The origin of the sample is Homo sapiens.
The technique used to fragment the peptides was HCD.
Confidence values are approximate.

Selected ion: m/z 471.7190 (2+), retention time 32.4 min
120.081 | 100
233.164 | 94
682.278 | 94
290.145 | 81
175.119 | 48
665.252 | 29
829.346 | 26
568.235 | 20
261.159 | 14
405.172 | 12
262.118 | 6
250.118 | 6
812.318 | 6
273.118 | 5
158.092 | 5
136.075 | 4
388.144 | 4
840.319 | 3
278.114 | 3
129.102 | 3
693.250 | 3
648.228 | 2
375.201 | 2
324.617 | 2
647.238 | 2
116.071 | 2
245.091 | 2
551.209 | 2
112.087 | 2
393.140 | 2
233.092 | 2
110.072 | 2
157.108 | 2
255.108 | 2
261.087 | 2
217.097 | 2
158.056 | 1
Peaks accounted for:
175.119: y1 +R
290.145: y2 +D
405.172: y3 +D
568.235: y4 +Y
682.278: y5 +N
829.346: y6 +F
261.159: b2 +LF
375.201: b3 +N
157.108: y1-H2O
158.092: y1-NH3
273.118: y2-NH3
388.144: y3-NH3
551.209: y4-NH3
665.252: y5-NH3
812.318: y6-NH3
233.164: a2
250.118: internal-NY-CO
262.118: internal-FN
278.114: internal-NY
393.140: internal-NYD
112.087: Imm-R-NH3
120.081: Imm-F
136.075: Imm-Y
Proposed peptide: LFNYDDR (99%)
Monoisotopic mass: 941.4243 Da
Precursor error: -0.9 ppm
Explained intensity: 95%
Cleavages seen: 6 of 6
Precursor neutral mass: 941.423 Da